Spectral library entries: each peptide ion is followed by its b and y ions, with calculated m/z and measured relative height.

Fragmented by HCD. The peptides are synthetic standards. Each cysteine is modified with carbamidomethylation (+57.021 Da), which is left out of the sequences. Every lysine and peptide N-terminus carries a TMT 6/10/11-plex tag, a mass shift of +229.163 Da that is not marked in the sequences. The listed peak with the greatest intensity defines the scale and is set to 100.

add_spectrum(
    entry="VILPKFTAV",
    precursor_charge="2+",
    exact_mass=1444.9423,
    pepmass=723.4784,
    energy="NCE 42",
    peakList=[(189.12,1.0,"y2"),(329.24,100.0,"b1"),(442.32,89.0,"b2"),(505.36,12.0,"b5++"),(555.41,51.0,"b3"),(578.90,10.0,"b6++"),(629.42,8.0,"b7++"),(664.94,3.0,"b8++"),(794.50,5.0,"y5"),(891.55,43.0,"y6"),(1004.63,9.0,"y7"),(1117.72,6.0,"y8")]
)

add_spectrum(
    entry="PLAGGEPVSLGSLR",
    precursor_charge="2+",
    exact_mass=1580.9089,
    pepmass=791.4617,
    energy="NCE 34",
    peakList=[(175.12,66.0,"y1"),(288.20,12.0,"y2"),(432.26,11.0,"y4"),(440.31,67.0,"b2"),(511.34,72.0,"b3"),(568.37,14.0,"b4"),(625.39,13.0,"b5"),(632.37,13.0,"y6"),(754.43,100.0,"b6"),(828.49,82.0,"y8"),(950.55,25.0,"b8"),(1014.56,14.0,"y10"),(1037.58,17.0,"b9"),(1071.58,72.0,"y11"),(1142.62,46.0,"y12"),(1150.67,8.0,"b10"),(1255.70,18.0,"y13"),(1407.80,12.0,"b13")]
)

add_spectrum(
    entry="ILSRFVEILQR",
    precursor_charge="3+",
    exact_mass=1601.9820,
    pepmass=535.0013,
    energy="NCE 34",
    peakList=[(175.12,74.1,"y1"),(303.18,9.3,"y2"),(343.25,16.7,"b1"),(350.24,53.7,"b4++"),(416.26,18.5,"y3"),(423.77,5.6,"b5++"),(456.34,14.8,"b2"),(473.31,5.6,"b6++"),(529.35,100.0,"y4"),(530.82,3.7,"y8++"),(537.83,77.8,"b7++"),(543.37,9.3,"b3"),(574.33,3.7,"y9++"),(594.37,62.9,"b8++"),(630.87,16.7,"y10++"),(650.91,44.4,"b9++"),(658.39,40.7,"y5"),(714.94,35.2,"b10++"),(757.46,14.8,"y6"),(904.53,16.7,"y7")]
)

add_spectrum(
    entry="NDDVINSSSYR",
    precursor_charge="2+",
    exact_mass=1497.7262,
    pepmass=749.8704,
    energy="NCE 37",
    peakList=[(175.12,48.0,"y1"),(338.18,9.0,"y2"),(344.21,18.0,"b1"),(425.21,6.0,"y3"),(459.24,38.0,"b2"),(512.25,8.0,"y4"),(574.27,100.0,"b3"),(599.28,14.0,"y5"),(673.34,63.0,"b4"),(713.32,14.0,"y6"),(786.42,42.0,"b5"),(826.41,16.0,"y7"),(900.46,18.0,"b6"),(925.47,61.0,"y8"),(987.49,9.0,"b7"),(1040.50,39.0,"y9"),(1074.53,6.0,"b8"),(1155.53,15.0,"y10"),(1161.56,8.0,"b9")]
)

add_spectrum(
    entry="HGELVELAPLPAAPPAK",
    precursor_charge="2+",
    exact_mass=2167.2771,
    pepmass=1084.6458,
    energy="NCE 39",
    peakList=[(367.23,14.0,"b1"),(376.28,12.0,"y1"),(424.25,4.0,"b2"),(447.31,4.0,"y2"),(539.81,3.0,"b8++"),(544.37,20.0,"y3"),(553.29,25.0,"b3"),(641.42,100.0,"y4"),(666.38,23.0,"b4"),(712.46,12.0,"y5"),(764.44,1.0,"b13++"),(765.45,19.0,"b5"),(783.49,1.0,"y6"),(880.55,17.0,"y7"),(894.49,39.0,"b6"),(1007.57,24.0,"b7"),(1078.61,27.0,"b8"),(1090.68,5.0,"y9"),(1161.72,1.0,"y10"),(1175.66,2.0,"b9"),(1288.75,5.0,"b10")]
)

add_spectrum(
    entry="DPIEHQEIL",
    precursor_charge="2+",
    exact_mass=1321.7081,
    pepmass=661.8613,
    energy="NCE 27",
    peakList=[(245.19,1.0,"y2"),(345.20,7.0,"b1"),(411.22,5.0,"b5++"),(475.25,27.0,"b6++"),(502.29,2.0,"y4"),(539.77,100.0,"b7++"),(555.33,3.0,"b3"),(596.31,72.0,"b8++"),(639.35,4.0,"y5"),(684.38,8.0,"b4"),(821.44,9.0,"b5"),(949.49,2.0,"b6"),(978.53,3.0,"y8")]
)

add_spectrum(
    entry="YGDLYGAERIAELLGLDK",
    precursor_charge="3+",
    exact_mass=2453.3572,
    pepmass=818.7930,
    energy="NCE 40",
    peakList=[(376.28,100.0,"y1"),(393.23,18.0,"b1"),(450.26,7.0,"b2"),(491.30,26.0,"y2"),(565.28,83.0,"b3"),(604.39,10.0,"y3"),(627.82,15.0,"b9++"),(661.41,45.0,"y4"),(678.37,24.0,"b4"),(678.92,10.0,"y10++"),(719.88,5.0,"b11++"),(774.49,23.0,"y5"),(784.40,23.0,"b12++"),(807.47,6.0,"y13++"),(840.94,12.0,"b13++"),(841.43,32.0,"b5"),(887.58,15.0,"y6"),(889.01,7.0,"y14++"),(897.49,9.0,"b14++"),(898.45,24.0,"b6"),(926.00,9.0,"b15++"),(945.55,28.0,"y15++"),(969.49,23.0,"b7"),(982.54,8.0,"b16++"),(1016.62,10.0,"y7"),(1031.57,12.0,"y17++"),(1040.05,29.0,"b17++"),(1087.66,14.0,"y8"),(1098.53,14.0,"b8"),(1200.74,11.0,"y9"),(1567.80,3.0,"b12"),(1850.98,3.0,"b15")]
)

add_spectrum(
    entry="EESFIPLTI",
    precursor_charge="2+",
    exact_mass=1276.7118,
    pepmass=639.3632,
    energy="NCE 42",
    peakList=[(132.10,8.0,"y1"),(233.15,25.0,"y2"),(359.21,9.0,"b1"),(443.29,3.0,"y4"),(488.26,22.0,"b2"),(575.29,67.0,"b3"),(722.36,100.0,"b4"),(835.44,42.0,"b5")]
)

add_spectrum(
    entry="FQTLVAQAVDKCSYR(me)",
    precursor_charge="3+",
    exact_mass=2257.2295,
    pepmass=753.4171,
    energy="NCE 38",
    peakList=[(189.13,49.0,"y1"),(352.20,6.0,"y2"),(377.24,35.0,"b1"),(439.23,5.0,"y3"),(478.76,100.0,"y5++"),(505.30,30.0,"b2"),(536.28,4.0,"y6++"),(585.81,5.0,"y7++"),(599.26,8.0,"y4"),(606.34,46.0,"b3"),(621.33,8.0,"y8++"),(685.36,6.0,"y9++"),(719.43,59.0,"b4"),(720.88,15.0,"y10++"),(770.41,16.0,"y11++"),(818.50,45.0,"b5"),(826.95,9.0,"y12++"),(830.50,8.0,"b11++"),(877.48,15.0,"y13++"),(889.53,30.0,"b6"),(910.51,7.0,"b12++"),(941.51,16.0,"y14++"),(954.03,6.0,"b13++"),(956.52,14.0,"y5"),(1017.59,11.0,"b7"),(1035.56,9.0,"b14++"),(1071.55,13.0,"y6"),(1088.63,7.0,"b8"),(1170.61,8.0,"y7"),(1241.65,12.0,"y8"),(1302.73,12.0,"b10"),(1369.71,7.0,"y9"),(1440.75,12.0,"y10"),(1539.82,5.0,"y11")]
)

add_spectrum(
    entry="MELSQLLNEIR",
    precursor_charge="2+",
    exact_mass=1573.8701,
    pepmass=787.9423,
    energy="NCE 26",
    peakList=[(175.12,40.0,"y1"),(288.20,100.0,"y2"),(361.21,27.0,"b1"),(417.25,4.0,"y3"),(490.25,39.0,"b2"),(603.34,24.0,"b3"),(690.37,10.0,"b4"),(818.43,16.0,"b5"),(885.52,7.0,"y7"),(931.51,21.0,"b6"),(972.55,21.0,"y8"),(1044.60,19.0,"b7"),(1085.63,26.0,"y9"),(1158.64,8.0,"b8"),(1214.67,22.0,"y10"),(1287.68,50.0,"b9"),(1400.77,16.0,"b10")]
)